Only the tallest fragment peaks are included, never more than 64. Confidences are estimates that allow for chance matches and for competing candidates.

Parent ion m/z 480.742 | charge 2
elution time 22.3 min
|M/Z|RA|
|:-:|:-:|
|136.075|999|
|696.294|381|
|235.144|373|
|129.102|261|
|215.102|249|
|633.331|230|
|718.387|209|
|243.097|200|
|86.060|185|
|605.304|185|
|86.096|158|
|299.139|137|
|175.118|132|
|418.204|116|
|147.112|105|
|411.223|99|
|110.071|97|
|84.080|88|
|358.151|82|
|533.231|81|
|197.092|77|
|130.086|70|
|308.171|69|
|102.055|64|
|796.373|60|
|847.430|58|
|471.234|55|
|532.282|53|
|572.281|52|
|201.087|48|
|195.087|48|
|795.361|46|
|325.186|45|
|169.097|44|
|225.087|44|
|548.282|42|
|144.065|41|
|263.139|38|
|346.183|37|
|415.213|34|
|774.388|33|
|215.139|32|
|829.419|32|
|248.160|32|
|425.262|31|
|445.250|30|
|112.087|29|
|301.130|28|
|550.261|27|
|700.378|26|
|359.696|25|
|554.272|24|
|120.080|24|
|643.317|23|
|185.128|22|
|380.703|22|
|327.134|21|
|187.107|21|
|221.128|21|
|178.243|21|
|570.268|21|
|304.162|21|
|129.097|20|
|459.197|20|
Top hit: [+42.0106]-AEIGHYTK
How sure: 75%
Peak assignments: 84.080 (imm(K-NH3)), 86.060 (a1), 86.096 (imm(L/I)), 102.055 (imm(E)), 110.071 (imm(H)), 129.102 (y1-H2O), 130.086 (y1-NH3), 136.075 (imm(Y)), 147.112 (y1), 195.087 (int. GH), 215.102 (a2), 225.087 (b2-H2O), 243.097 (b2), 248.160 (y2), 301.130 (int. HY), 308.171 (int. IGH), 358.151 (int. GHY), 359.696 (y6++), 411.223 (y3), 415.213 (y7-H2O++), 459.197 (int. GHYT), 471.234 (int. IGHY), 548.282 (y4), 550.261 (b5), 605.304 (y5), 700.378 (y6-H2O), 718.387 (y6), 829.419 (y7-H2O), 847.430 (y7)

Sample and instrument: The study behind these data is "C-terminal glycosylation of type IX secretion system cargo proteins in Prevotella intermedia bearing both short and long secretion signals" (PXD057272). The sample is from Prevotella intermedia ATCC 25611 = DSM 20706. The sample was digested using trypsin. Measured on Orbitrap Fusion Lumos.